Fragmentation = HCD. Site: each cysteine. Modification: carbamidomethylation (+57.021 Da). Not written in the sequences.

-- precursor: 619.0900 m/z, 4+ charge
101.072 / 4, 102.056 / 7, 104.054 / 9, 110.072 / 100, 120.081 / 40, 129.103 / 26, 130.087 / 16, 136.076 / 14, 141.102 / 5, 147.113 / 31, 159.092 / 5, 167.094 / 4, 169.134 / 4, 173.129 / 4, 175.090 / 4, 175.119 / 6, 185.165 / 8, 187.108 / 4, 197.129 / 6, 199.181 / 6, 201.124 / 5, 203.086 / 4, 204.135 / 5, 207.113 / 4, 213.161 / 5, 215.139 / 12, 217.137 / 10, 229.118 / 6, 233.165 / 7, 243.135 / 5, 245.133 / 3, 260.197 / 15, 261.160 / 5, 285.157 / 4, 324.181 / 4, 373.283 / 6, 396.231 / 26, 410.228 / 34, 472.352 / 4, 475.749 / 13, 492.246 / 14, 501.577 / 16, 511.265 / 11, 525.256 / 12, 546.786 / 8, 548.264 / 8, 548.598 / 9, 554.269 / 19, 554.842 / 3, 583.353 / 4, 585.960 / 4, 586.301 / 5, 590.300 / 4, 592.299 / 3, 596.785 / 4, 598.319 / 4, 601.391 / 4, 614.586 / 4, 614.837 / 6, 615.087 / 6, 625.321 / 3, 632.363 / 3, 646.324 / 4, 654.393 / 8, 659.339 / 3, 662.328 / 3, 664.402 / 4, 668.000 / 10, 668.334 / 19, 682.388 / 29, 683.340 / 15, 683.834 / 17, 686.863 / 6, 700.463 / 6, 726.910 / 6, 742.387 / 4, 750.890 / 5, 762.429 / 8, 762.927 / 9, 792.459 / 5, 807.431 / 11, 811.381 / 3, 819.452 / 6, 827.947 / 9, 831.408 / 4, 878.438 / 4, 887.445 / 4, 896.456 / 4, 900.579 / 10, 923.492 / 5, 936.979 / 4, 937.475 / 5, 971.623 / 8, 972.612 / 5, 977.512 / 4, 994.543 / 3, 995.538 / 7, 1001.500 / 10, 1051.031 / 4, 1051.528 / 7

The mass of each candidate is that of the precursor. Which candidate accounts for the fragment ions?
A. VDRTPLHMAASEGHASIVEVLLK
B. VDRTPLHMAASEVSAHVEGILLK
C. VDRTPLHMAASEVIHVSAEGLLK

A fits best.

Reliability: fairly confident, 90%
Fragment assignments: 102.056 is immonium E; 104.054 is immonium M; 110.072 is immonium H; 129.103 is y1-H2O; 130.087 is y1-NH3; 147.113 is y1; 173.129 is internal SI-CO; 175.090 is internal MA-CO; 185.165 is internal IV-CO; 187.108 is a2; 201.124 is internal SI; 203.086 is internal MA; 213.161 is internal IV; 229.118 is internal VE; 260.197 is y2; 285.157 is b5^2+; 373.283 is y3; 410.228 is b7^2+; 472.352 is y4; 475.749 is b8^2+; 501.577 is b14^3+; 511.265 is b9^2+; 525.256 is b15^3+; 546.786 is b10^2+; 554.269 is b16^3+; 554.842 is y10^2+; 583.353 is y11^2+; 590.300 is b11^2+; 601.391 is y5; 614.586 is parent-H2O^4+; 614.837 is parent-NH3^4+; 615.087 is parent-NH3^4+ M+1; 654.393 is a6; 668.000 is b19^3+; 668.334 is b19^3+ M+1; 682.388 is b6; 683.340 is b13^2+; 700.463 is y6; 726.910 is y14^2+; 762.429 is y15^2+; 762.927 is y15^2+ M+1; 819.452 is b7; 827.947 is y16^2+; 878.438 is b17-H2O^2+; 887.445 is b17^2+; 900.579 is y8; 936.979 is b18^2+; 937.475 is b18^2+ M+1; 971.623 is y9; 1001.500 is b19^2+; 1051.031 is b20^2+; 1051.528 is b20^2+ M+1